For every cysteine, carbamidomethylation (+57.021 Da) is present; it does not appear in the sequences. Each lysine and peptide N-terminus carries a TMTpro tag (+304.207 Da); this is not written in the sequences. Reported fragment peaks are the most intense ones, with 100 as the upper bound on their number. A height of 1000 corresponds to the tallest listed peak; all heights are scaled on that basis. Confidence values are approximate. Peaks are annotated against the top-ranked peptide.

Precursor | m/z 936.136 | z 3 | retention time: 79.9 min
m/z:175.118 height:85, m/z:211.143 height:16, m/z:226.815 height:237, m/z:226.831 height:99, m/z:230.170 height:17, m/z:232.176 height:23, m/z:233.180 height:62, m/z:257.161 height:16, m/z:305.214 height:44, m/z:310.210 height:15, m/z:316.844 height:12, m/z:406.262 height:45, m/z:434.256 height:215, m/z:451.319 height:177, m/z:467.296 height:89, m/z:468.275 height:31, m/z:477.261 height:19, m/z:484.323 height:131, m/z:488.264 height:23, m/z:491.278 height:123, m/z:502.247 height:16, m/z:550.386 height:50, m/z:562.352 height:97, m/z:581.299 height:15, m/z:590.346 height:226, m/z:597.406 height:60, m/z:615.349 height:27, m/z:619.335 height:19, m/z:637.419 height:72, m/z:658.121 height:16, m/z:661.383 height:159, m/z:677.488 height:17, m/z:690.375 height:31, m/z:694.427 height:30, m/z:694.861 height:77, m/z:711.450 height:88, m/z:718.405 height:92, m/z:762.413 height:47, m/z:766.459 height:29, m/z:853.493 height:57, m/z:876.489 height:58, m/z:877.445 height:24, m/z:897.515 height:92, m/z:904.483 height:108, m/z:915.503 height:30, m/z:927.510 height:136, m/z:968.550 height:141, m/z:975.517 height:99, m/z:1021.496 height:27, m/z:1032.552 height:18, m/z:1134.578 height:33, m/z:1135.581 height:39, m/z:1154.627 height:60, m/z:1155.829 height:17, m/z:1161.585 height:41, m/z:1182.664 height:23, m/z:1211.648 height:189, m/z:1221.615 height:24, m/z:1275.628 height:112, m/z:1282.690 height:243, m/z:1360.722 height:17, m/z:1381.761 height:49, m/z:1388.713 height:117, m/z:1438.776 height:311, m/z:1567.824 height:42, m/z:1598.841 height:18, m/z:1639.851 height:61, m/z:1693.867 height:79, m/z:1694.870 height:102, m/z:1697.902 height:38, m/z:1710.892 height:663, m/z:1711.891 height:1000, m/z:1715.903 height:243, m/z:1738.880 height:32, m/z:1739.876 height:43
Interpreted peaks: intact tag 305.214 | y3-H2O++ 310.210 | y1 451.319 | b1 468.275 | y2 550.386 | b2 615.349 | y3 637.419 | b3 762.413 | y4 766.459 | y5 853.493 | b4 877.445 | b6 1021.496 | b7 1134.578 | b7 isotope 1135.581 | b8 1221.615
Assignment: YFFN(deam)SGISSSDGDSLASESVK, fairly confident, 90%
PTMs: deamidation on N4
Elemental formula: C111[13C]14H190N24[15N]4O44
Backbone bonds with an ion: 12 of 20
Protein: RNA polymerase sigma-54 factor (rpoN, Q6MPK9)
Protein's organism: Bdellovibrio bacteriovorus
Order not fixed by the main ion series: S5-G6, S9-A16

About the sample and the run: Digest: trypsin. Instrument: Orbitrap Fusion Lumos.